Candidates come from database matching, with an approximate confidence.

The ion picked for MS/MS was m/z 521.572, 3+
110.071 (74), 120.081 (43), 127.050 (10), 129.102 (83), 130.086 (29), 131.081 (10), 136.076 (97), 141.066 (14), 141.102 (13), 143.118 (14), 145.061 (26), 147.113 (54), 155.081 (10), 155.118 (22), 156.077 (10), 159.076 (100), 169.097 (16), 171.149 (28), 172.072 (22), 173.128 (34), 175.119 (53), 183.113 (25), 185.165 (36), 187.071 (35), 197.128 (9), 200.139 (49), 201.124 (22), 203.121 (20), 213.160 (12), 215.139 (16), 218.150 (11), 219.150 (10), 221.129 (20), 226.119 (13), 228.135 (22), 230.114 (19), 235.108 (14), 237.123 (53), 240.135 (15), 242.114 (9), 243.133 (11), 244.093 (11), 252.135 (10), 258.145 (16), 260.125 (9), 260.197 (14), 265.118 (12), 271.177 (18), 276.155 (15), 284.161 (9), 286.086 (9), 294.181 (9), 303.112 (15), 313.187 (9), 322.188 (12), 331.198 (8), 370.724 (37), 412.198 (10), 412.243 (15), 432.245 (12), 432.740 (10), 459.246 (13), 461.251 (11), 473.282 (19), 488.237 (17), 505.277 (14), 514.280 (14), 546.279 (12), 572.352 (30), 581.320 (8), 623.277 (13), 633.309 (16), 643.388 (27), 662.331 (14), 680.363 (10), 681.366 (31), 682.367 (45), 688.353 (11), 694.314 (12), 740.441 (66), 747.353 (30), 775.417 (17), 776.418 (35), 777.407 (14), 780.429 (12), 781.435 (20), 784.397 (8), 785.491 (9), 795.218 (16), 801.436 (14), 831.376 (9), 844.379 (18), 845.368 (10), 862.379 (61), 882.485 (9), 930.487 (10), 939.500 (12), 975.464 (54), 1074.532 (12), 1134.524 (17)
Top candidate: DAGNMVIDNSSHFR - 99%
Modifications: none
Cleavages seen: 11 of 13
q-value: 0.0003
Observed mass: 1561.694 Da
Stretches of unproven order: D1-A2, N4-M5
Identified fragments: a2 159.076, imm. H 110.071, y7 862.379, y8 975.464, y1 175.119, imm. F 120.081, b2 187.071, y6 747.353, y8^2 488.237, y5 633.309, internal-GNM 303.112, y3 459.246, y4 546.279, y9 1074.532, y2 322.188, b3 244.093

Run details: Digestion protease: trypsin. The spectra come from Orbitrap Exploris 480, and fragmentation was by HCD.